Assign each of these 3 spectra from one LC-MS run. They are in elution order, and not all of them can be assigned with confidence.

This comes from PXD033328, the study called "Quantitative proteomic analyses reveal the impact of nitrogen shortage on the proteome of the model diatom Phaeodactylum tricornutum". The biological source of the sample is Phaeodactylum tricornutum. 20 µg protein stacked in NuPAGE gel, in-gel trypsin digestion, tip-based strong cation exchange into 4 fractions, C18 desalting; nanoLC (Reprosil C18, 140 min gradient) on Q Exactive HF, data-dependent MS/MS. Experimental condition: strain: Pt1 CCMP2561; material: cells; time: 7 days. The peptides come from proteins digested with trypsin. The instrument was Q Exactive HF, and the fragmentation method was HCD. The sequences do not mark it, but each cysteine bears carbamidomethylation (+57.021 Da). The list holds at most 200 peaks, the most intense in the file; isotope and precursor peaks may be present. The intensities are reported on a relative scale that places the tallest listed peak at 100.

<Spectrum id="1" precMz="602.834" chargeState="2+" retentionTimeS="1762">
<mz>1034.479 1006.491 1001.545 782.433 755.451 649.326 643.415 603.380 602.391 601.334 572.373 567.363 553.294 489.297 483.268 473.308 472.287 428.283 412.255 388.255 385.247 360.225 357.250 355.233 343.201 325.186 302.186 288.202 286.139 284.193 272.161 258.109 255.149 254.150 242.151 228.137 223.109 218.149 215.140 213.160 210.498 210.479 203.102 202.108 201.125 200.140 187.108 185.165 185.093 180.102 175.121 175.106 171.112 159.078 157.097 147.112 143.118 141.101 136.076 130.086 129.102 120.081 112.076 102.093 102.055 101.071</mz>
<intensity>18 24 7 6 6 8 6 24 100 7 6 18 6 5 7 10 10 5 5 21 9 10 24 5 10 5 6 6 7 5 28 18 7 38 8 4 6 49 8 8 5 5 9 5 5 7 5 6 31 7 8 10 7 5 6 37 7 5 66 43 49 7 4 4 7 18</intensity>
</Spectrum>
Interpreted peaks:
- 147.112: y1 +K
- 218.149: y2 +A
- 360.225: y4 +AA
- 473.308: y5 +I
- 572.373: y6 +V
- 643.415: y7 +A
- 1001.545: y10 +TEQ
- 203.102: b2 +TT
- 129.102: y1-H2O
- 130.086: y1-NH3
- 200.140: y2-H2O
- 201.125: y2-NH3
- 272.161: y3-NH3
- 343.201: y4-NH3
- 185.093: b2-H2O
- 286.139: b3-H2O
- 175.106: a2
- 355.233: AVIA internal
- 412.255: QAVI internal
- 101.071: immonium Q
- 102.055: immonium E
Leading candidate: TTTEQAVIAAAK isolated at M+1
Probability correct: 99%
Theoretical neutral mass: 1202.6507 Da; Bonds covered: 7 of 11; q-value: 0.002

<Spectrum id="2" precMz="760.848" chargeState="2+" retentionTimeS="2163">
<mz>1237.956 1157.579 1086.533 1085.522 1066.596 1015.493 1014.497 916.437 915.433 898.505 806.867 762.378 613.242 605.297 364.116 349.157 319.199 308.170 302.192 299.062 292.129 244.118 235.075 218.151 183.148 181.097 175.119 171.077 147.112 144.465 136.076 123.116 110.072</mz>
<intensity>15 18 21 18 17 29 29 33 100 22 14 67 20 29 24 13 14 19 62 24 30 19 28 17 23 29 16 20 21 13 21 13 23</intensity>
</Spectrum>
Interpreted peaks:
- 175.119: y1 +R
- 605.297: y6
- 915.433: y8 +YF
- 1014.497: y9 +V
- 1085.522: y10 +A
- 235.075: b2 +M[Oxidation]S
- 364.116: b3 +E
- 171.077: b2-CH4SO
- 136.076: immonium Y
- 916.437: y8 isotope
- 1015.493: y9 isotope
- 1086.533: y10 isotope
Leading candidate: M[Oxidation]SEAAVYFGANTSR isolated at M+1
Probability correct: 99%
Theoretical neutral mass: 1518.6773 Da; Bonds covered: 7 of 13; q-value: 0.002

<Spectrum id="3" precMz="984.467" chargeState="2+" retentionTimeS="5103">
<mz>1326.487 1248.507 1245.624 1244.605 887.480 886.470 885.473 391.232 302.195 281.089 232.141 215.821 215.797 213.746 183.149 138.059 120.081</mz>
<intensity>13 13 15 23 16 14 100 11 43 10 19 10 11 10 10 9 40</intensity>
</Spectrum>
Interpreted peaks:
- 232.141: y2 +GR
- 885.473: y8
- 1244.605: y11 +PFD
- 120.081: immonium F
- 886.470: y8 isotope
- 887.480: y8 2nd isotope
Leading candidate: AIFCSGSPFDPVTLQDGR isolated at M+1
Probability correct: 55%